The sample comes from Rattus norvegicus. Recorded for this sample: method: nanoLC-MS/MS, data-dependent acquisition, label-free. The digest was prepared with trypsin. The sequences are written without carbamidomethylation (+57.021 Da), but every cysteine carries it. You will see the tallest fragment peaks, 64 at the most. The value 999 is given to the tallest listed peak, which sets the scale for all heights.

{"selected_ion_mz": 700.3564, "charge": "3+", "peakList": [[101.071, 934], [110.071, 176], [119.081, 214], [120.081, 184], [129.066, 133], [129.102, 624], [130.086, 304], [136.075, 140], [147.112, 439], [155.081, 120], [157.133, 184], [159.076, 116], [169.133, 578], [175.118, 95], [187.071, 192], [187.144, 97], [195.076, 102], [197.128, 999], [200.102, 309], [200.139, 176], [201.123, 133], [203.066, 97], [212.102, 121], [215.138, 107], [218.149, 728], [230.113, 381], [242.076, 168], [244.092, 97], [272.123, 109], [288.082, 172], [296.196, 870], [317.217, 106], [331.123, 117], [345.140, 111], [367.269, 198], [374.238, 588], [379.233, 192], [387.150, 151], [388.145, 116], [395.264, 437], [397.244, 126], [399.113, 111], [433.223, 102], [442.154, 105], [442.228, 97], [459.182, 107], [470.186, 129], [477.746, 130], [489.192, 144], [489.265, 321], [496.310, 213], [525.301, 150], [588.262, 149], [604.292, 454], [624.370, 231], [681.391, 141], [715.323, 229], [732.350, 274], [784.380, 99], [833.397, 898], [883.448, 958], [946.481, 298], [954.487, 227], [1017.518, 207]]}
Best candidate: VPVVTQGSDAQALTQDDGVAK [0.95]
Modified residues: none
Elemental formula: C88H147N25O34
Theoretical neutral mass: 2098.0542 Da
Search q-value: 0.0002
Order not shown by the fragments: V1-P2, S8-D9
Assigned peaks: b2 = 197.13, b9 = 883.45, Imm-Q = 101.07, y8 = 833.40, b3 = 296.20, y2 = 218.15, y1-18 = 129.10, y4 = 374.24, a2 = 169.13, y6 = 604.29, y1 = 147.11, b4 = 395.26, int(TQ) = 230.11, y5 = 489.27, int(AQ) = 200.10, y1-17 = 130.09, y9 = 946.48, y7 = 732.35, b6 = 624.37, y7-17 = 715.32, b10 = 954.49, b5 = 496.31, y10 = 1017.52, a4 = 367.27, int(DA) = 187.07, y2-18 = 200.14, int(DDG) = 288.08, int(DDGV) = 387.15, int(PVVTQ) = 525.30, b7 = 681.39, y2-17 = 201.12, int(PVVT) = 397.24, int(TQ-18) = 212.10, int(GSDA) = 331.12, int(DA-28) = 159.08, int(QGSD) = 388.15, int(TQD) = 345.14, int(DGV) = 272.12, int(LT) = 215.14, y3 = 317.22, int(QD) = 244.09, int(SD) = 203.07, int(LT-28) = 187.14